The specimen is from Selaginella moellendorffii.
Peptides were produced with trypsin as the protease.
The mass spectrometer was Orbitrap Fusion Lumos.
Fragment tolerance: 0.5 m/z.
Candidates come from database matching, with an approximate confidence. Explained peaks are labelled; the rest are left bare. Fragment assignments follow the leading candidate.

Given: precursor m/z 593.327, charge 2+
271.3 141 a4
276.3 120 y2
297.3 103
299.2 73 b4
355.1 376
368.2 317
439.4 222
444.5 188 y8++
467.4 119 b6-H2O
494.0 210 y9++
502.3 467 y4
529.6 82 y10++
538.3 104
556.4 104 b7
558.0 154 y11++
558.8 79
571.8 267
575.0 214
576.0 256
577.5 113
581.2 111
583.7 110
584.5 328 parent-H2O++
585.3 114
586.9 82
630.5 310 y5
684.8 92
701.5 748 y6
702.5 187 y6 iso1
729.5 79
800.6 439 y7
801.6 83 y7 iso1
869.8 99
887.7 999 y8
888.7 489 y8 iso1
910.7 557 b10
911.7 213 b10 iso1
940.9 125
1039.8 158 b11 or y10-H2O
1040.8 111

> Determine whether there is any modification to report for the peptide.
No.

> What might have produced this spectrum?
AGAVSVAKPEEK (very high)

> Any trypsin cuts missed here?
Zero missed sites.

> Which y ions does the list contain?
y2, y4, y5, y6, y7, y8, y9, y10 and y11.

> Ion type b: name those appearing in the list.
b4, b7 and b10.

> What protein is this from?
VOC domain-containing protein (SELMODRAFT_177122, D8S5R5), residues 98 to 109 (other genes whose proteins hold it: 1).